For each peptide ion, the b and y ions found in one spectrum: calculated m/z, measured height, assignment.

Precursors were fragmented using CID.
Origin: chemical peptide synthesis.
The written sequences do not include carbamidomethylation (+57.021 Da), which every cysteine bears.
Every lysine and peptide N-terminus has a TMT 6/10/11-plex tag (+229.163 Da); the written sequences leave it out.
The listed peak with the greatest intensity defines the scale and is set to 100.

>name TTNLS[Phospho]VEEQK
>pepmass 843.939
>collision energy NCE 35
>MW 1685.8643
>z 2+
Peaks
<mz>331.218</mz><i>7</i> <b1>
<mz>376.276</mz><i>41</i> <y1>
<mz>431.248</mz><i>1</i> <y5++>
<mz>432.266</mz><i>17</i> <b2>
<mz>504.334</mz><i>44</i> <y2>
<mz>514.747</mz><i>2</i> <y6++>
<mz>546.308</mz><i>28</i> <b3>
<mz>571.289</mz><i>3</i> <y7++>
<mz>628.310</mz><i>5</i> <y8++>
<mz>633.377</mz><i>47</i> <y3>
<mz>659.393</mz><i>31</i> <b4>
<mz>762.419</mz><i>39</i> <y4>
<mz>826.391</mz><i>100</i> <b5>
<mz>861.488</mz><i>63</i> <y5>
<mz>925.459</mz><i>2</i> <b6>
<mz>1028.486</mz><i>23</i> <y6>
<mz>1054.502</mz><i>15</i> <b7>
<mz>1141.570</mz><i>9</i> <y7>
<mz>1183.545</mz><i>16</i> <b8>
<mz>1255.613</mz><i>5</i> <y8>
<mz>1311.603</mz><i>10</i> <b9>
<mz>1356.661</mz><i>6</i> <y9>

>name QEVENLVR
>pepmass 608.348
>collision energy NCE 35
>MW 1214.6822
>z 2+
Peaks
<mz>175.119</mz><i>4</i> <y1>
<mz>358.229</mz><i>11</i> <b1>
<mz>387.271</mz><i>2</i> <y3>
<mz>487.271</mz><i>20</i> <b2>
<mz>501.314</mz><i>24</i> <y4>
<mz>586.340</mz><i>100</i> <b3>
<mz>630.357</mz><i>4</i> <y5>
<mz>715.382</mz><i>24</i> <b4>
<mz>729.425</mz><i>17</i> <y6>
<mz>829.425</mz><i>22</i> <b5>
<mz>858.468</mz><i>11</i> <y7>
<mz>942.509</mz><i>22</i> <b6>
<mz>1041.578</mz><i>20</i> <b7>

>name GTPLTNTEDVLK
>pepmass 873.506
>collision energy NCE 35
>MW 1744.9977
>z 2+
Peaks
<mz>287.192</mz><i>8</i> <b1>
<mz>376.276</mz><i>43</i> <y1>
<mz>388.239</mz><i>38</i> <b2>
<mz>467.276</mz><i>3</i> <y6++>
<mz>489.360</mz><i>25</i> <y2>
<mz>588.428</mz><i>99</i> <y3>
<mz>598.376</mz><i>20</i> <b4>
<mz>679.890</mz><i>7</i> <y10++>
<mz>699.424</mz><i>16</i> <b5>
<mz>703.455</mz><i>29</i> <y4>
<mz>730.414</mz><i>4</i> <y11++>
<mz>813.467</mz><i>19</i> <b6>
<mz>832.498</mz><i>17</i> <y5>
<mz>914.514</mz><i>7</i> <b7>
<mz>933.545</mz><i>18</i> <y6>
<mz>1043.557</mz><i>17</i> <b8>
<mz>1047.588</mz><i>26</i> <y7>
<mz>1148.636</mz><i>29</i> <y8>
<mz>1158.584</mz><i>100</i> <b9>
<mz>1257.652</mz><i>21</i> <b10>
<mz>1261.720</mz><i>3</i> <y9>
<mz>1358.773</mz><i>78</i> <y10>
<mz>1370.736</mz><i>30</i> <b11>
<mz>1459.821</mz><i>5</i> <y11>

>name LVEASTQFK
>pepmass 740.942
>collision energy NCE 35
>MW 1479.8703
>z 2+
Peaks
<mz>343.254</mz><i>68</i> <b1>
<mz>376.276</mz><i>41</i> <y1>
<mz>442.323</mz><i>56</i> <b2>
<mz>523.344</mz><i>64</i> <y2>
<mz>571.365</mz><i>99</i> <b3>
<mz>642.402</mz><i>54</i> <b4>
<mz>651.403</mz><i>28</i> <y3>
<mz>729.434</mz><i>23</i> <b5>
<mz>752.450</mz><i>28</i> <y4>
<mz>830.482</mz><i>15</i> <b6>
<mz>839.482</mz><i>62</i> <y5>
<mz>910.520</mz><i>94</i> <y6>
<mz>958.541</mz><i>35</i> <b7>
<mz>1039.562</mz><i>93</i> <y7>
<mz>1105.609</mz><i>32</i> <b8>
<mz>1138.631</mz><i>100</i> <y8>

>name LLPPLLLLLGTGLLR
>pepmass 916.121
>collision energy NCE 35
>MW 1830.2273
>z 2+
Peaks
<mz>343.254</mz><i>24</i> <b1>
<mz>421.777</mz><i>1</i> <y8++>
<mz>456.338</mz><i>40</i> <b2>
<mz>534.861</mz><i>1</i> <y10++>
<mz>553.391</mz><i>1</i> <b3>
<mz>616.378</mz><i>5</i> <y6>
<mz>688.455</mz><i>19</i> <y13++>
<mz>729.462</mz><i>4</i> <y7>
<mz>763.528</mz><i>3</i> <b5>
<mz>842.546</mz><i>5</i> <y8>
<mz>876.612</mz><i>4</i> <b6>
<mz>955.630</mz><i>5</i> <y9>
<mz>989.696</mz><i>2</i> <b7>
<mz>1068.714</mz><i>4</i> <y10>
<mz>1102.780</mz><i>3</i> <b8>
<mz>1181.798</mz><i>1</i> <y11>
<mz>1215.864</mz><i>2</i> <b9>
<mz>1278.851</mz><i>9</i> <y12>
<mz>1375.904</mz><i>100</i> <y13>
<mz>1488.988</mz><i>15</i> <y14>
<mz>1657.123</mz><i>1</i> <b14>

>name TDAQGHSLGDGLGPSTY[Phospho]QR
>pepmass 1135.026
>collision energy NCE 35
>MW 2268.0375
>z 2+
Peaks
<mz>446.245</mz><i>16</i> <b2>
<mz>517.282</mz><i>3</i> <b3>
<mz>546.207</mz><i>2</i> <y3>
<mz>645.341</mz><i>8</i> <b4>
<mz>647.255</mz><i>1</i> <y4>
<mz>702.362</mz><i>3</i> <b5>
<mz>715.819</mz><i>1</i> <y13++>
<mz>734.287</mz><i>2</i> <y5>
<mz>812.859</mz><i>2</i> <y15++>
<mz>831.340</mz><i>10</i> <y6>
<mz>839.421</mz><i>9</i> <b6>
<mz>888.361</mz><i>16</i> <y7>
<mz>912.407</mz><i>3</i> <y17++>
<mz>926.453</mz><i>5</i> <b7>
<mz>969.921</mz><i>1</i> <y18++>
<mz>1001.445</mz><i>3</i> <y8>
<mz>1039.537</mz><i>8</i> <b8>
<mz>1047.970</mz><i>2</i> <b18++>
<mz>1058.467</mz><i>100</i> <y9>
<mz>1096.558</mz><i>8</i> <b9>
<mz>1173.494</mz><i>2</i> <y10>
<mz>1211.585</mz><i>93</i> <b10>
<mz>1230.515</mz><i>8</i> <y11>
<mz>1268.607</mz><i>2</i> <b11>
<mz>1343.599</mz><i>4</i> <y12>
<mz>1381.691</mz><i>11</i> <b12>
<mz>1430.631</mz><i>7</i> <y13>
<mz>1438.712</mz><i>9</i> <b13>
<mz>1567.690</mz><i>2</i> <y14>
<mz>1624.712</mz><i>5</i> <y15>
<mz>1823.807</mz><i>8</i> <y17>

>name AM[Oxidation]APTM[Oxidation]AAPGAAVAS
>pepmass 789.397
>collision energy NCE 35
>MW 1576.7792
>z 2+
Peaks
<mz>347.193</mz><i>1</i> <y4>
<mz>519.280</mz><i>2</i> <b3>
<mz>572.304</mz><i>50</i> <y7>
<mz>616.333</mz><i>28</i> <b4>
<mz>643.341</mz><i>6</i> <y8>
<mz>714.378</mz><i>9</i> <y9>
<mz>717.380</mz><i>3</i> <b5>
<mz>864.416</mz><i>4</i> <b6>
<mz>935.453</mz><i>5</i> <b7>
<mz>1006.490</mz><i>100</i> <b8>
<mz>1059.514</mz><i>2</i> <y12>
<mz>1160.564</mz><i>1</i> <b10>
<mz>1231.601</mz><i>5</i> <b11>
<mz>1302.638</mz><i>3</i> <b12>

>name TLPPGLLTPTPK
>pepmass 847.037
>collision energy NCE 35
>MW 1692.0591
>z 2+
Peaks
<mz>331.218</mz><i>19</i> <b1>
<mz>376.276</mz><i>3</i> <y1>
<mz>443.284</mz><i>3</i> <y6++>
<mz>444.302</mz><i>48</i> <b2>
<mz>473.328</mz><i>36</i> <y2>
<mz>541.355</mz><i>3</i> <b3>
<mz>574.376</mz><i>2</i> <y3>
<mz>576.863</mz><i>2</i> <y9++>
<mz>625.390</mz><i>80</i> <y10++>
<mz>671.429</mz><i>42</i> <y4>
<mz>681.932</mz><i>4</i> <y11++>
<mz>695.429</mz><i>3</i> <b5>
<mz>772.477</mz><i>19</i> <y5>
<mz>808.513</mz><i>12</i> <b6>
<mz>885.561</mz><i>12</i> <y6>
<mz>921.597</mz><i>13</i> <b7>
<mz>998.645</mz><i>3</i> <y7>
<mz>1022.645</mz><i>26</i> <b8>
<mz>1055.666</mz><i>9</i> <y8>
<mz>1152.719</mz><i>14</i> <y9>
<mz>1220.745</mz><i>16</i> <b10>
<mz>1249.772</mz><i>100</i> <y10>
<mz>1362.856</mz><i>7</i> <y11>

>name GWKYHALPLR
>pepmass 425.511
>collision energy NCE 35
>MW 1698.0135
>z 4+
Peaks
<mz>175.119</mz><i>6</i> <y1>
<mz>193.132</mz><i>4</i> <y3++>
<mz>249.674</mz><i>1</i> <y4++>
<mz>288.203</mz><i>2</i> <y2>
<mz>353.722</mz><i>8</i> <y6++>
<mz>377.555</mz><i>100</i> <b5+++>
<mz>385.256</mz><i>60</i> <y3>
<mz>401.234</mz><i>88</i> <b6+++>
<mz>409.591</mz><i>11</i> <y8+++>
<mz>415.768</mz><i>24</i> <b3++>
<mz>435.253</mz><i>2</i> <y7++>
<mz>438.929</mz><i>21</i> <b7+++>
<mz>471.617</mz><i>3</i> <y9+++>
<mz>497.300</mz><i>68</i> <b4++>
<mz>498.340</mz><i>28</i> <y4>
<mz>508.975</mz><i>3</i> <b9+++>
<mz>565.829</mz><i>32</i> <b5++>
<mz>569.377</mz><i>26</i> <y5>
<mz>601.348</mz><i>17</i> <b6++>
<mz>657.890</mz><i>4</i> <b7++>
<mz>706.436</mz><i>1</i> <y6>

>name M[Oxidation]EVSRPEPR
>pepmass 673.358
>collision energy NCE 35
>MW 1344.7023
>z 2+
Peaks
<mz>272.172</mz><i>75</i> <y2>
<mz>377.206</mz><i>1</i> <b1>
<mz>473.255</mz><i>3</i> <b6++>
<mz>485.259</mz><i>9</i> <y8++>
<mz>498.267</mz><i>12</i> <y4>
<mz>506.248</mz><i>8</i> <b2>
<mz>537.776</mz><i>3</i> <b7++>
<mz>586.303</mz><i>7</i> <b8++>
<mz>605.317</mz><i>7</i> <b3>
<mz>741.400</mz><i>3</i> <y6>
<mz>840.469</mz><i>7</i> <y7>
<mz>848.450</mz><i>9</i> <b5>
<mz>945.503</mz><i>2</i> <b6>
<mz>969.511</mz><i>3</i> <y8>
<mz>1074.545</mz><i>100</i> <b7>

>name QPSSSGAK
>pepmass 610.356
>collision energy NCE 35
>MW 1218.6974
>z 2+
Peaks
<mz>358.229</mz><i>52</i> <b1>
<mz>376.276</mz><i>10</i> <y1>
<mz>431.745</mz><i>2</i> <y7++>
<mz>447.313</mz><i>10</i> <y2>
<mz>455.282</mz><i>1</i> <b2>
<mz>504.334</mz><i>7</i> <y3>
<mz>542.314</mz><i>3</i> <b3>
<mz>591.366</mz><i>14</i> <y4>
<mz>629.346</mz><i>2</i> <b4>
<mz>678.398</mz><i>6</i> <y5>
<mz>716.378</mz><i>2</i> <b5>
<mz>765.430</mz><i>4</i> <y6>
<mz>773.399</mz><i>7</i> <b6>
<mz>844.436</mz><i>7</i> <b7>
<mz>862.483</mz><i>100</i> <y7>

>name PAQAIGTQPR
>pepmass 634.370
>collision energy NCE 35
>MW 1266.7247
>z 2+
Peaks
<mz>272.172</mz><i>46</i> <y2>
<mz>327.223</mz><i>2</i> <b1>
<mz>371.714</mz><i>4</i> <y7++>
<mz>398.260</mz><i>28</i> <b2>
<mz>400.230</mz><i>7</i> <y3>
<mz>435.743</mz><i>4</i> <y8++>
<mz>471.262</mz><i>7</i> <y9++>
<mz>501.278</mz><i>20</i> <y4>
<mz>526.319</mz><i>61</i> <b3>
<mz>558.299</mz><i>52</i> <y5>
<mz>597.356</mz><i>100</i> <b4>
<mz>671.383</mz><i>28</i> <y6>
<mz>710.440</mz><i>52</i> <b5>
<mz>742.421</mz><i>43</i> <y7>
<mz>767.461</mz><i>24</i> <b6>
<mz>868.509</mz><i>28</i> <b7>
<mz>870.479</mz><i>33</i> <y8>
<mz>941.516</mz><i>26</i> <y9>
<mz>996.568</mz><i>83</i> <b8>
<mz>1093.620</mz><i>26</i> <b9>

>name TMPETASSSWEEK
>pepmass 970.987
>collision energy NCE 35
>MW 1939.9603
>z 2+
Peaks
<mz>331.218</mz><i>24</i> <b1>
<mz>376.276</mz><i>26</i> <y1>
<mz>462.258</mz><i>63</i> <b2>
<mz>497.756</mz><i>1</i> <y6++>
<mz>505.318</mz><i>27</i> <y2>
<mz>559.311</mz><i>1</i> <b3>
<mz>634.361</mz><i>23</i> <y3>
<mz>688.354</mz><i>28</i> <b4>
<mz>740.362</mz><i>8</i> <y11++>
<mz>789.401</mz><i>21</i> <b5>
<mz>805.882</mz><i>7</i> <y12++>
<mz>820.440</mz><i>20</i> <y4>
<mz>860.439</mz><i>21</i> <b6>
<mz>907.472</mz><i>32</i> <y5>
<mz>947.471</mz><i>16</i> <b7>
<mz>994.504</mz><i>18</i> <y6>
<mz>1034.503</mz><i>7</i> <b8>
<mz>1081.536</mz><i>40</i> <y7>
<mz>1121.535</mz><i>10</i> <b9>
<mz>1152.573</mz><i>22</i> <y8>
<mz>1253.621</mz><i>34</i> <y9>
<mz>1307.614</mz><i>5</i> <b10>
<mz>1382.664</mz><i>5</i> <y10>
<mz>1436.656</mz><i>18</i> <b11>
<mz>1479.716</mz><i>100</i> <y11>
<mz>1565.699</mz><i>17</i> <b12>
<mz>1610.757</mz><i>14</i> <y12>